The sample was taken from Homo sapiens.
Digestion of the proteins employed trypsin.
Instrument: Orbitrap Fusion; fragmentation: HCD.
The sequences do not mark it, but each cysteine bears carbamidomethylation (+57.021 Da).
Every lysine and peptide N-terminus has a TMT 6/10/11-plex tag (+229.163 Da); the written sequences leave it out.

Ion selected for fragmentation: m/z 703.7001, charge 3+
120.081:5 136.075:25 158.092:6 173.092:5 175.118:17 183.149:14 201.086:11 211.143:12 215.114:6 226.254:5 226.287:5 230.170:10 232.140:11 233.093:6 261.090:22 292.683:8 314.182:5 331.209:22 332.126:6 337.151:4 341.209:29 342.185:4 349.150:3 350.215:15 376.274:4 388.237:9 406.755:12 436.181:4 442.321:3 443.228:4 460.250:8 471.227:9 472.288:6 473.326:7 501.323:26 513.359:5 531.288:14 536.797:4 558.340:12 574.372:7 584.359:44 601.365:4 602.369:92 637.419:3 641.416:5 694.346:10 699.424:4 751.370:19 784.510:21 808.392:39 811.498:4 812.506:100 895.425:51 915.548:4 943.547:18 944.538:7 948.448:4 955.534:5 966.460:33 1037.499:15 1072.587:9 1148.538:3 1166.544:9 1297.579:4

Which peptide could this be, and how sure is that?
TGLTPLMEAASGGYAEVGR, 0.99

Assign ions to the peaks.
y1+ (175.118), y2+ (232.140), y3+ (331.209), y4+ (460.250), y5+ (531.288), y6+ (694.346), y7+ (751.370), y8+ (808.392), y9+ (895.425), y10+ (966.460), y11+ (1037.499), y12+ (1166.544), y13+ (1297.579), b2+ (388.237), b3+ (501.323), b4+ (602.369), b5+ (699.424), b6+ (812.506), b7+ (943.547), b8+ (1072.587), y1-NH3+ (158.092), y2-NH3+ (215.114), y3-NH3+ (314.182), y4-NH3+ (443.228), y10-H2O+ (948.448), y12-H2O+ (1148.538), b4-H2O+ (584.359), a3+ (473.326), a4+ (574.372), a6+ (784.510), a7+ (915.548), internal EA-CO (173.092), internal PL-CO (183.149), internal EA (201.086), internal PL (211.143), internal ME-CO (233.093), internal ME (261.090), internal MEA (332.126), internal PLM (342.185), internal GGYA (349.150), internal PLME (471.227), Y immonium (136.075), whole tag (230.170)

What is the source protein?
Ankyrin repeat and KH domain-containing protein 1 (ANKHD1, Q8IWZ3), residues 1256 to 1274 (not unique: other genes encoding it, 1).

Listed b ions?
b2, b3, b4, b5, b6, b7 and b8.

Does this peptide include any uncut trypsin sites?
No missed cleavages.

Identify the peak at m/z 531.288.
You are looking at y5+ at m/z 531.288, which corresponds to the last 5 residues (AEVGR), charge 1+.